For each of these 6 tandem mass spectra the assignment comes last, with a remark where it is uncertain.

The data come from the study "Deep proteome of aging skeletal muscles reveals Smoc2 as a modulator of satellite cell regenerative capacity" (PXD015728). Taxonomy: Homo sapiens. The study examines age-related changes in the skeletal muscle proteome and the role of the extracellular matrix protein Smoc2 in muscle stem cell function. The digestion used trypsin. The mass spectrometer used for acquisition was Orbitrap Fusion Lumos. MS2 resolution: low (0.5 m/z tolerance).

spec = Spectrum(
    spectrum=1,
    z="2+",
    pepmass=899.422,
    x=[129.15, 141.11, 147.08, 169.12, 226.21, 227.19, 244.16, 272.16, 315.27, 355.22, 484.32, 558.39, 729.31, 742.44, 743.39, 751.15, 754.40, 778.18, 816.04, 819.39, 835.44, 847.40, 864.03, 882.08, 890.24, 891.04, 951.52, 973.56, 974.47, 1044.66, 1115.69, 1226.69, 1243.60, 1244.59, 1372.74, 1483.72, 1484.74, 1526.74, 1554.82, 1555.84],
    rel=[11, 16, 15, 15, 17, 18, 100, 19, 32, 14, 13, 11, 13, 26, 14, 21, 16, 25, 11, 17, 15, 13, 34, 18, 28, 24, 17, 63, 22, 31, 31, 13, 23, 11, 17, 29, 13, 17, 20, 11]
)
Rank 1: APEQEQAAPGPAAGGEAPK with a sodium ion in place of a proton (+21.982 Da); the site is not settled - strong
Interpreted peaks:
ion	m/z
y1	147.08
y2	244.16
y3	315.27
y9	819.39
y11	973.56
y12	1044.66
y13	1115.69
y13^2	558.39
y14	1243.60
y15	1372.74
y16^2	751.15
y18^2	864.03
b2	169.12
b7	754.40
b16	1483.72
b17	1554.82
y1-H2O	129.15
y2-H2O	226.21
y2-NH3	227.19
y14-NH3	1226.69
a2	141.11
a10	951.52
a17	1526.74
y11 13C	974.47
y14 13C	1244.59
b16 13C	1484.74
b17 13C	1555.84

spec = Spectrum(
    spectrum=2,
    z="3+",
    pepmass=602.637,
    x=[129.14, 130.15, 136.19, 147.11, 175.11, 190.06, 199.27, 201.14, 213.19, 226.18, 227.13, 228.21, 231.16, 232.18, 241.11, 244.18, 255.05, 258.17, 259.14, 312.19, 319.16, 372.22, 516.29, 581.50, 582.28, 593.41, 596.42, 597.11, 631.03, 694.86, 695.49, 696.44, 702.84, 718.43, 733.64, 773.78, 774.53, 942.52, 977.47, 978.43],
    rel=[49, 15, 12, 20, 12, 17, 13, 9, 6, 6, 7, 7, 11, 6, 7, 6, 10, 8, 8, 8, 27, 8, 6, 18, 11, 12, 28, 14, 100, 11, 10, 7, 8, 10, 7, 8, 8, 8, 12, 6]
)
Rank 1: EEAAKEEATKEEEAIK at M+1 - moderate
Interpreted peaks:
ion	m/z
y1	147.11
y6	718.43
y12^2	702.84
b2	259.14
b4^2	201.14
y1-H2O	129.14
b2-H2O	241.11
b3-H2O	312.19
a2	231.16
b14^2 or y14^2	773.78
parent-H2O^3	596.42

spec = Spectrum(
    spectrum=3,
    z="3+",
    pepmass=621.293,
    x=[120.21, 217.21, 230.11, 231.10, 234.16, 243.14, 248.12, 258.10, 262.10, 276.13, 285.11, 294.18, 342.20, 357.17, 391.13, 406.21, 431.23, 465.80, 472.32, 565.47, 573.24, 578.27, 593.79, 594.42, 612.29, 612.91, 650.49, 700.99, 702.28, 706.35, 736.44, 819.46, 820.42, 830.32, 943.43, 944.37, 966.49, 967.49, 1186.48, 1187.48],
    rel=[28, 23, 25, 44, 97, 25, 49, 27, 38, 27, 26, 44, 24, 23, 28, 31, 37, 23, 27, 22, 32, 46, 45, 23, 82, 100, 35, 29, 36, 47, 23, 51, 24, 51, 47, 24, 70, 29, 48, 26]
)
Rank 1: NFEATLGWLQEHACSR - very strong
Modified residues: none; Calculated mass: 1860.8577 Da; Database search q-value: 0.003
Interpreted peaks:
ion	m/z
y5	573.24
y6	702.28
y7	830.32
y8	943.43
y8^2	472.32
y9^2	565.47
y10	1186.48
y10^2	593.79
y11^2	650.49
y12^2	700.99
y13^2	736.44
b3	391.13
a2	234.16
y2 or b2	262.10
F immonium	120.21
y8 13C	944.37
y10 13C	1187.48

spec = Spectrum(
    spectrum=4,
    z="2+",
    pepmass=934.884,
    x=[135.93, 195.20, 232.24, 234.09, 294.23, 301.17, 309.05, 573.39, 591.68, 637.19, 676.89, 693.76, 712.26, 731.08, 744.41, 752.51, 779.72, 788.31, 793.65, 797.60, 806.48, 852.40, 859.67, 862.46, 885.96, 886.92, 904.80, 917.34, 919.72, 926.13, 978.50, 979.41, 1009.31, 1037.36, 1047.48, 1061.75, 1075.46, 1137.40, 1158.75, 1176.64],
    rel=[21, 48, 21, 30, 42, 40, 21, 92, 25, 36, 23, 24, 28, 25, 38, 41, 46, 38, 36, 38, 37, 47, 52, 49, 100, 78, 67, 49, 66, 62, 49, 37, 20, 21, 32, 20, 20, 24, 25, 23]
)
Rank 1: unassigned

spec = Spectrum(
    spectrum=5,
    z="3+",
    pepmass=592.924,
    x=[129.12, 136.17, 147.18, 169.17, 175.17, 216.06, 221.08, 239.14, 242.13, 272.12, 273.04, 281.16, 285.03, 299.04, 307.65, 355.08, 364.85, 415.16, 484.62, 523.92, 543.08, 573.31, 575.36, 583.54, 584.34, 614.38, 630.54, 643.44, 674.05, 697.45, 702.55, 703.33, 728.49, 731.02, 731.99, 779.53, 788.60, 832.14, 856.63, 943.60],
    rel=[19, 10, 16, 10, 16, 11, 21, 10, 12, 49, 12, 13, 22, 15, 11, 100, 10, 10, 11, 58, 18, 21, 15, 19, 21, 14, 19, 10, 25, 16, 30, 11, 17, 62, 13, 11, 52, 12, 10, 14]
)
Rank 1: GGSN[Deamidated]GGSNVGMEDGERPR - strong or GGSNGGSN[Deamidated]VGMEDGERPR - very weak
Modified residues: deamidation on N4; Calculated mass: 1775.7493 Da
Interpreted peaks under the best match:
ion	m/z
y1	175.17
y2	272.12
y5	614.38
y9^2	523.92
y11^2	630.54
y12^2	674.05
y13^2	702.55
y14^2	731.02
y15^2	788.60
y16^2	832.14
y15-H2O^2	779.53
b4-H2O	299.04
y10^2 or b13-H2O^2	573.31

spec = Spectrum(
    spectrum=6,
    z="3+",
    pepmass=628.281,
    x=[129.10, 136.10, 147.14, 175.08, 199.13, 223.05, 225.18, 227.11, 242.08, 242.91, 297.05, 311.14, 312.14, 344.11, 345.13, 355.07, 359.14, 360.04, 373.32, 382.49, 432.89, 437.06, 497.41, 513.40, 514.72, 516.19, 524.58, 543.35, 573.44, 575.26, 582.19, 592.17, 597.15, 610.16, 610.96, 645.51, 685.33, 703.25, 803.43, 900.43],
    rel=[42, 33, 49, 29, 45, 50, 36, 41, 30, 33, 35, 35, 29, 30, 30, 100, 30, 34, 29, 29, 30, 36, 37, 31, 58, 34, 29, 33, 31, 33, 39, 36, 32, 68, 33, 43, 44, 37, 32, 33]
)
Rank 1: unknown